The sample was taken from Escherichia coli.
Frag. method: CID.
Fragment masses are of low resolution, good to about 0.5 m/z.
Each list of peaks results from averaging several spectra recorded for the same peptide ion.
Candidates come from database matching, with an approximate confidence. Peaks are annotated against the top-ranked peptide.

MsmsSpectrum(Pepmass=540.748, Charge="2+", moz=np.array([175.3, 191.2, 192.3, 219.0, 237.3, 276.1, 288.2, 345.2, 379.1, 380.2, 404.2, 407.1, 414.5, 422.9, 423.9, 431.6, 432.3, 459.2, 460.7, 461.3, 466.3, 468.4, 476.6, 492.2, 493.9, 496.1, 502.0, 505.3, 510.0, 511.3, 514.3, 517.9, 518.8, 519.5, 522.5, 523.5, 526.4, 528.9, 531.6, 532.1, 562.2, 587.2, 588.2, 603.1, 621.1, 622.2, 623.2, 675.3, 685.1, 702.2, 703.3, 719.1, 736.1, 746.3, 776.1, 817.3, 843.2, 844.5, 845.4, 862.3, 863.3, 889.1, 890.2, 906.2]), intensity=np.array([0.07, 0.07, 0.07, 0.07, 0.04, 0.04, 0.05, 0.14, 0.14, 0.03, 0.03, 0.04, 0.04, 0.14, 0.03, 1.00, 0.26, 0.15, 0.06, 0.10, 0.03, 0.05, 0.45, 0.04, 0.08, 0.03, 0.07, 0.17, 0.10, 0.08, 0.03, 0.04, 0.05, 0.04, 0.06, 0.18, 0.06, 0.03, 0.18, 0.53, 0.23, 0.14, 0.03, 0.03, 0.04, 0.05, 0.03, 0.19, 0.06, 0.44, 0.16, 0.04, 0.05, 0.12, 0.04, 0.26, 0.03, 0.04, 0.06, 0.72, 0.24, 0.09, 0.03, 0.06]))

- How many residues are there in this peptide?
  9 residues.

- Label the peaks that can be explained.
  431.6 -> y7^2 | 862.3 -> y7 | 532.1 -> precursor-18^2 | 702.2 -> y6 | 863.3 -> y7 M+1 | 505.3 -> y8^2 | 703.3 -> y6 M+1 | 459.2 -> y4 | 587.2 -> y5 | 379.1 -> b3 | 345.2 -> y3 | 219.0 -> b2 | 736.1 -> b6 | 622.2 -> b5 | 288.2 -> y2 | 776.1 -> b7-17 | 719.1 -> b6-17 | 588.2 -> y5 M+1 | 380.2 -> b3 M+1

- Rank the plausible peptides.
  - AFC[+57.0215]DQNGIR (0.99)